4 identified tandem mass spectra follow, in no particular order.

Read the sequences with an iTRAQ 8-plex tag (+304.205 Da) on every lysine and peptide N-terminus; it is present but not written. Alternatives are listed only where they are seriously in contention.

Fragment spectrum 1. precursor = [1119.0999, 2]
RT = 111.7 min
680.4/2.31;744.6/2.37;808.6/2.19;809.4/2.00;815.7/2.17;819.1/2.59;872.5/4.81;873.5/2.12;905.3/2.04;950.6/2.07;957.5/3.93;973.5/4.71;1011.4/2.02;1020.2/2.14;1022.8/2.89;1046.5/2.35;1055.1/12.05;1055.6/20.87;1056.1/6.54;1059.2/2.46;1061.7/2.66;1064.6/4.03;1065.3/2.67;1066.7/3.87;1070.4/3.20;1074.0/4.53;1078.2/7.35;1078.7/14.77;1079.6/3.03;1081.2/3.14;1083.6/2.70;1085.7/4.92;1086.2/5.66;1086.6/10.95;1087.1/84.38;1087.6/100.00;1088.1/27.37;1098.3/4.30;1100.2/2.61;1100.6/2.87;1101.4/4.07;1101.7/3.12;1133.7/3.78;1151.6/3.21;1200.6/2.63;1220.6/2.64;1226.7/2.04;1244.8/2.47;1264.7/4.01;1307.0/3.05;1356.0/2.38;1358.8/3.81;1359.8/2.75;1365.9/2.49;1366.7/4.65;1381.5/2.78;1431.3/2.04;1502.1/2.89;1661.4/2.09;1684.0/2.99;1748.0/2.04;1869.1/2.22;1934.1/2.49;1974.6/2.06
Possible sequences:
  SVGM(ox)IAGGTGITPM(ox)LQVIR [0.90]
Marked peaks:
808.6 b5
872.5 y7
873.5 y7+i
973.5 y8
1086.6 y9
1133.7 b10-H2O
1151.6 b10
1226.7 y11-H2O
1244.8 y11
1264.7 b11
1358.8 y13
1359.8 y13+i

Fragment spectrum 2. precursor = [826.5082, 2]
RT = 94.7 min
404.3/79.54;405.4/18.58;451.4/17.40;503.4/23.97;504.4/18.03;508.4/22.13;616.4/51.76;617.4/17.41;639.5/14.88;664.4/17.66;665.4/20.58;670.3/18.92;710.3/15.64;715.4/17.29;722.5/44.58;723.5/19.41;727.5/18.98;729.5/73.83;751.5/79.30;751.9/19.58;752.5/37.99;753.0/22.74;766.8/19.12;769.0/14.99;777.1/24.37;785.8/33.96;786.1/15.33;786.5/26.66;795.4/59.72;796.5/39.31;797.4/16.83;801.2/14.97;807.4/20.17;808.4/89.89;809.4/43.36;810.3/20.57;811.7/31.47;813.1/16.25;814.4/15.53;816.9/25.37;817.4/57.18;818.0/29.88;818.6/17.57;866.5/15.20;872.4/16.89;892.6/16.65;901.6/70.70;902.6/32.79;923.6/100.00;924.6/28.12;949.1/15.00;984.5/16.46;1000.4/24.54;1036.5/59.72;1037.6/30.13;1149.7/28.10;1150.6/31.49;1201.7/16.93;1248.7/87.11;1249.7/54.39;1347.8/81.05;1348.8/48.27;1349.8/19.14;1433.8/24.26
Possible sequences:
  VVLIGDSGVGK [0.99]
Marked peaks:
404.3 b1
405.4 b1+i
451.4 y1
503.4 b2
508.4 y2
616.4 b3
617.4 b3+i
664.4 y4
729.5 b4
751.5 y5
786.5 b5
817.4 prec-H2O^2
866.5 y6
901.6 b6
902.6 b6+i
923.6 y7
924.6 y7+i
1036.5 y8
1037.6 y8+i
1149.7 y9
1201.7 b10
1248.7 y10
1249.7 y10+i

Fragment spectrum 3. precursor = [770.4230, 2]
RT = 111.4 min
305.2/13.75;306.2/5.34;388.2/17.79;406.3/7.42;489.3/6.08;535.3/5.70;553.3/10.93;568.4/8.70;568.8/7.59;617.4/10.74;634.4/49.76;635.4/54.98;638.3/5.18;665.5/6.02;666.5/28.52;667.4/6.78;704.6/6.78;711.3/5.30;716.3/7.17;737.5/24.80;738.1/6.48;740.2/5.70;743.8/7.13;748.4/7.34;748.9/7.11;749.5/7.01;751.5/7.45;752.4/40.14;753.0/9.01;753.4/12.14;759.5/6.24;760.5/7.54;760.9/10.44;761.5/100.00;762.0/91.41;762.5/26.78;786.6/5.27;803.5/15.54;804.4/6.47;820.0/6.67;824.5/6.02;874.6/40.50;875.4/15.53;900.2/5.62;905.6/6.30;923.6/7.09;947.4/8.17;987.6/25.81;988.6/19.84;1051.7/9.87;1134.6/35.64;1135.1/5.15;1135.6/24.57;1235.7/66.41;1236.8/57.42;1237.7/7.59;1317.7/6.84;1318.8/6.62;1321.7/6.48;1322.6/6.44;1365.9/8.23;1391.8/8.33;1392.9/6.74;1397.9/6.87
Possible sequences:
  TFLASVQWQR [0.99]
Marked peaks:
406.3 b1
489.3 y3
535.3 b2-H2O
553.3 b2
617.4 y4
666.5 b3
667.4 b3+i
716.3 y5
737.5 b4
761.5 prec-H2O^2
803.5 y6
804.4 y6+i
824.5 b5
874.6 y7
875.4 y7+i
905.6 b6-H2O
923.6 b6
987.6 y8
988.6 y8+i
1051.7 b7
1134.6 y9
1237.7 b8
1365.9 b9

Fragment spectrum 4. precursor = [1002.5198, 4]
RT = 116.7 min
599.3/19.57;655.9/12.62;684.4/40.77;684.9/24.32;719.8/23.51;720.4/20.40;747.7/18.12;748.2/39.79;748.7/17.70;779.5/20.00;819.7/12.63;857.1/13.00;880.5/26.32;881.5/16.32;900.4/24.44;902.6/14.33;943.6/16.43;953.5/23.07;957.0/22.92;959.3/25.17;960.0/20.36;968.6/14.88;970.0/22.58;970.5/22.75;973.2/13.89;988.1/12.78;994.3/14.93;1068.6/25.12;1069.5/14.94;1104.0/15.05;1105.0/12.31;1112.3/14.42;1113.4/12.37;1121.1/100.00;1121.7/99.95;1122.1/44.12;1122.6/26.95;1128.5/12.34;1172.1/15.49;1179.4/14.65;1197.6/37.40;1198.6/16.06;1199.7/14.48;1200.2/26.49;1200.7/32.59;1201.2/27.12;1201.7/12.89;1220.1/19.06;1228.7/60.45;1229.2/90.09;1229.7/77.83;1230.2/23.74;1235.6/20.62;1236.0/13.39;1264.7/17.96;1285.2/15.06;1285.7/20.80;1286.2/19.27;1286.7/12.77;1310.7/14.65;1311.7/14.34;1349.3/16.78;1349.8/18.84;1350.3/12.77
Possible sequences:
  FGQAATMEGIGAIGGTPPAFNRPAPGAEFAPNKR [0.90]
Marked peaks:
684.4 b11^2
748.2 y18^3
779.5 b5
880.5 b6
881.5 b6+i
1121.1 y18^2
1197.6 b9
1198.6 b9+i
1200.2 y20^2
1228.7 y21^2
1285.2 y22^2
1310.7 b10
1311.7 b10+i

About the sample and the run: The sample was prepared from Rattus norvegicus. Sample details: strain: Sprague Dawley; material: primary neonatal cardiomyocytes; treatment: anti-Flag immunoprecipitation; medium: DMEM/F12 with 10% fetal bovine serum; mixed conditions: 3 Flag-MEF2A transfected and 3 non-transfected control IPs. Protease: trypsin. Setup: Orbitrap Fusion, CID. Fragments were measured at unit resolution, so match them within 0.5 m/z.